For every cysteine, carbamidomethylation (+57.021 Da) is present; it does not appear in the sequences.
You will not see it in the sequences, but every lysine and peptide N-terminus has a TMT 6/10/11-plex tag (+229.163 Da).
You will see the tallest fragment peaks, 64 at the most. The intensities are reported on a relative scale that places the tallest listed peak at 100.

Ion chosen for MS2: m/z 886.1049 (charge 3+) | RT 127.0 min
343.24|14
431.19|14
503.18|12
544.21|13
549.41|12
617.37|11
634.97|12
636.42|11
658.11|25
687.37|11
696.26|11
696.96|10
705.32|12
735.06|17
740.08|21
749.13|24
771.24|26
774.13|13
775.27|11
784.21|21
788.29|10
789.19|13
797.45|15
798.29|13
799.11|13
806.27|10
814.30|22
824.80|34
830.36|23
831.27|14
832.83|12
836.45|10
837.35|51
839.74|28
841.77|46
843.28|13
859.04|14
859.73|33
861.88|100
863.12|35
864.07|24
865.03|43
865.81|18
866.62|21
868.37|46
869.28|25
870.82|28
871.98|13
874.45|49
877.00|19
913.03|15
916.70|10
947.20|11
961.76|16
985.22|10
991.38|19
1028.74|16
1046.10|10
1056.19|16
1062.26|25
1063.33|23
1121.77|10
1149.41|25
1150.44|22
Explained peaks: 865.03 [y16++], 1149.41 [y11], 1062.26 [y10], 830.36 [b6-H3PO4], 1150.44 [y11 M+1], 784.21 [b13-H3PO4++], 877.00 [b15-H3PO4++], 991.38 [y9], 735.06 [y6], 831.27 [b6-H3PO4 M+1], 705.32 [b11-H3PO4++], 687.37 [y13++], 806.27 [y7]
Matches:
1. FGS(+79.97)LTLPEESHSAQGASVVFQR | 80%
2. FGSLT(+79.97)LPEESHSAQGASVVFQR | 20%
Positional isomers that this scan does not fully resolve.
Neutral mass: 2655.293 Da

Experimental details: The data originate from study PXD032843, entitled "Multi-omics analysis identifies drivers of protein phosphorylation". Species of origin: Mus musculus. Sample conditions: strain: Collaborative Cross strains (mixed in multiplex); material: liver; treatment: fasted 6 hours; extract: Fe-NTA phosphopeptide enrichment; multiplexed samples: male and female mice of 58 Collaborative Cross strains plus pooled reference. The protease used was trypsin. Fragmentation by CID. Fragment tolerance: 0.5 m/z.